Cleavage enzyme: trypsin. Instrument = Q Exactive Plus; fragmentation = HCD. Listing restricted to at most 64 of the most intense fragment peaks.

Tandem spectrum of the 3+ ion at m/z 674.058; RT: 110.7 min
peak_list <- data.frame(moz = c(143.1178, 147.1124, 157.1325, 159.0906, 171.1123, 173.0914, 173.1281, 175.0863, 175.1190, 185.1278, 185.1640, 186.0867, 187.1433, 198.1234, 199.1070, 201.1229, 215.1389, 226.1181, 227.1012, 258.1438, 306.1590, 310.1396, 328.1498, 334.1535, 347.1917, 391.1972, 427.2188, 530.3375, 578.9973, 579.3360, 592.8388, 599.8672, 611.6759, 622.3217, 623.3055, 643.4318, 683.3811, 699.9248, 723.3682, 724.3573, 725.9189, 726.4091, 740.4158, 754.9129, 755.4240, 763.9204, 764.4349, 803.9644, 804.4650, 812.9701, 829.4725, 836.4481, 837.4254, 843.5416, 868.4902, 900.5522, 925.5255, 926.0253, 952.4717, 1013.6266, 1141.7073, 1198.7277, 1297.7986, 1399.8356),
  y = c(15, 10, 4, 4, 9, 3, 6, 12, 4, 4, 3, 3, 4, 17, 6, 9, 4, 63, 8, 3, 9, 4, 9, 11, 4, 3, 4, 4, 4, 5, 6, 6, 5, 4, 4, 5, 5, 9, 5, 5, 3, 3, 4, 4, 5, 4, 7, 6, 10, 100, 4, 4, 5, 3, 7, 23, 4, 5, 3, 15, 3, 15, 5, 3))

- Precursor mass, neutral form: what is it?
  In daltons, 2019.152, from (m/z − 1.00728) × 3.

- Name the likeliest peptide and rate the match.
  GLPQPETVGQLGTVLRNLK
Confidence: 0.99
Alternative assignments: -

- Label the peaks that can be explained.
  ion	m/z
y(1)	147.1124
y(4)	530.3375
y(5)	643.4318
y(7)	843.5416
y(8)	900.5522
y(10)	1141.7073
y(11)	1198.7277
y(11) 2+	599.8672
y(12)	1297.7986
y(13) 2+	699.9248
y(14) 2+	764.4349
y(15) 2+	812.9701
y(17) 2+	925.5255
b(2)	171.1123
b(6)	622.3217
b(7)	723.3682
y(15)-H2O 2+	803.9644
y(15)-NH3 2+	804.4650
y(16)-NH3 2+	868.4902
a(2)	143.1178
int TV-CO	173.1281
int GQ	186.0867
int PQ-CO	198.1234
int PE-CO	199.1070
int TV	201.1229
int PQ	226.1181
int PE	227.1012
int TVG	258.1438
int PET-H2O	310.1396
int PET	328.1498
int PETV	427.2188
y(17) 2+ isotope	926.0253

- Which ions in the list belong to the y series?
  y1, y4, y5, y7, y8, y10, y11, y12, y13, y14, y15 and y17.